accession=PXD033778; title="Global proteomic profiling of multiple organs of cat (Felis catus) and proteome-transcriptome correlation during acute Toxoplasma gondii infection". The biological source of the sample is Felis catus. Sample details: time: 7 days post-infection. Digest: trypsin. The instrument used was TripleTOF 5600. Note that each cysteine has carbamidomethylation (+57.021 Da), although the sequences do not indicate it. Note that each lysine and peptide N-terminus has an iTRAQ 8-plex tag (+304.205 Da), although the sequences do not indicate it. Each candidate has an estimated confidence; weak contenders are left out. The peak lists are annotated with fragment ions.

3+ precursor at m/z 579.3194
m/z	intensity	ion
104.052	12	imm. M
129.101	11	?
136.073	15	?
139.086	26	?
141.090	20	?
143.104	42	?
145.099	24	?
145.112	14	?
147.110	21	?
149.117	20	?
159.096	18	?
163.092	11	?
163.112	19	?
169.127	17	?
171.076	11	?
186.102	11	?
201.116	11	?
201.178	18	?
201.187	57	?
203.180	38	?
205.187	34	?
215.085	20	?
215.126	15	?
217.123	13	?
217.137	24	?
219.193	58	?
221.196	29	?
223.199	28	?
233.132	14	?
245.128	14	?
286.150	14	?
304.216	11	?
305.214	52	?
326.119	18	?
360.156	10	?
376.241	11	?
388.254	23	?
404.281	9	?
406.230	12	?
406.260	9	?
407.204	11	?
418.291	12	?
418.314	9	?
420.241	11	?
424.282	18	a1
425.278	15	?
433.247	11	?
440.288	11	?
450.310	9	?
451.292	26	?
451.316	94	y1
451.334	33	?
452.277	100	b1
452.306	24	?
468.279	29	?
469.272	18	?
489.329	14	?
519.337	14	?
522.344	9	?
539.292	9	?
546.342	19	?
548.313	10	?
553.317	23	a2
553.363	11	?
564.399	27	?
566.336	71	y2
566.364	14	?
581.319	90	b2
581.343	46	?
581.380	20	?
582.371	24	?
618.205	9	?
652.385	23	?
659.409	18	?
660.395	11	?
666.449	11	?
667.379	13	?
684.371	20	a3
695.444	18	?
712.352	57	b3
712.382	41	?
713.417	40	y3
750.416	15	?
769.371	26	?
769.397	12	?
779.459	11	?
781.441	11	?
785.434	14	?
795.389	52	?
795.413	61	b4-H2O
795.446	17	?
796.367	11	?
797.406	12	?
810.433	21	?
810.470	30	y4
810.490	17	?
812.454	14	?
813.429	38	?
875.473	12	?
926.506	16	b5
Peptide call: FEMTLPFDK
ID confidence: secure, 99%
Alternatives: none close
Chemical formula: C67[13C]14H126N16[15N]2O21S
Calculated mass: 1734.9476 Da
Precursor mass error: -6.5 ppm
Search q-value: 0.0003
Organism: Felis catus
Measured neutral mass: 1734.936 Da
Stretches of unproven order: T4-L5